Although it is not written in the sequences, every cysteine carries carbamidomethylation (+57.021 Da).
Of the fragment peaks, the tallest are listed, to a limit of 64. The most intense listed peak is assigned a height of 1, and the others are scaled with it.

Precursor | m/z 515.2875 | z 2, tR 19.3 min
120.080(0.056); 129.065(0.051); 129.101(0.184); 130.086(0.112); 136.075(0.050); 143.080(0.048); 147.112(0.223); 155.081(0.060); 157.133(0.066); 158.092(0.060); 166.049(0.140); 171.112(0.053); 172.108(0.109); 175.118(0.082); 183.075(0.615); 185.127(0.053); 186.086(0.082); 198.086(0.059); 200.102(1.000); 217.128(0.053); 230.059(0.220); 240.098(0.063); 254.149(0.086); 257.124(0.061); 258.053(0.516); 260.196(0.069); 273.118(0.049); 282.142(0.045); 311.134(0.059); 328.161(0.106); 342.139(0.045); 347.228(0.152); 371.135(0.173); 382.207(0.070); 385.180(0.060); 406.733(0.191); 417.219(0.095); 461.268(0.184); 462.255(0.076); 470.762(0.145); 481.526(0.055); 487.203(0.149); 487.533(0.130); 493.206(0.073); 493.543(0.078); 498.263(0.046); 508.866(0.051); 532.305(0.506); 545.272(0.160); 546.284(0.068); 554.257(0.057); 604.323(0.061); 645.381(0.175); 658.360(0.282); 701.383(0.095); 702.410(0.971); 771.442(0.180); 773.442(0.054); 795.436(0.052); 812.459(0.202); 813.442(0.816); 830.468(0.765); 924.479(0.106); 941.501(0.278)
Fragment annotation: 147.112 y1, 260.196 y2, 347.228 y3, 461.268 y4, 532.305 y5, 645.381 y6, 702.410 y7, 830.468 y8, 200.102 b2, 328.161 b3, 385.180 b4, 498.263 b5, 129.101 y1-18, 130.086 y1-17, 812.459 y8-18, 813.442 y8-17, 406.733 y8-18^2, 941.501 y9-17, 470.762 y9-18^2, 183.075 b2-17, 311.134 b3-17, 172.108 a2, 157.133 internal-IA-28, 158.092 internal-QG-28, 171.112 internal-GI, 185.127 internal-IA, 186.086 internal-QG, 257.124 internal-QQ, 273.118 internal-ANS
Candidate sequences:
#1 AQQGIANSLK [0.99]
Modified residues: none | Formula: C43H76N14O15 | Calculated monoisotopic mass: 1028.5615 Da | Explained intensity: 67% | Backbone bonds with an ion: 8 of 9 | Organism: Caenorhabditis elegans | Observed mass: 1028.560 Da

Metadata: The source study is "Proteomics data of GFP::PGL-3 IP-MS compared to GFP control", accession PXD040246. Sampled organism(s): Caenorhabditis elegans. The sample: material: embryos; treatment: heat stress (26 °C); extract: GFP-Trap immunoprecipitation. Digestion: trypsin. Fragmentation by HCD; spectra measured on Orbitrap Exploris 480.